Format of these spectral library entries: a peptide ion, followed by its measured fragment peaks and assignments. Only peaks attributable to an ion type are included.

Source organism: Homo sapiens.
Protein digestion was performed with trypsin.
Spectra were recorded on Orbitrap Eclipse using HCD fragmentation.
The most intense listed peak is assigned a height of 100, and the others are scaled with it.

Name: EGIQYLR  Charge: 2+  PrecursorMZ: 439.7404
[
84.044(20) imm E-H2O
86.096(100) imm L/I
101.071(11) imm Q
102.055(5) a1
136.075(77) imm Y
158.092(7) y1-NH3
159.076(23) a2
175.119(29) y1
187.071(9) b2
270.191(5) y2-H2O
271.177(8) y2-NH3
288.203(6) y2
346.708(11) y5(2+)
451.267(24) y3
562.300(10) y4-NH3
579.326(33) y4
692.409(16) y5
]
Confidence: very strong, 98%

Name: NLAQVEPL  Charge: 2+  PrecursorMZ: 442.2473
[
84.044(14) imm E-H2O
86.096(100) imm L/I
87.055(4) a1
101.071(5) imm Q
102.055(7) imm E
132.102(4) y1
200.139(20) a2
211.144(9) y2-H2O
228.134(15) b2
229.155(68) y2
299.172(10) b3
427.230(7) b4
526.297(6) b5
655.339(12) b6
]
Confidence: very strong, 99%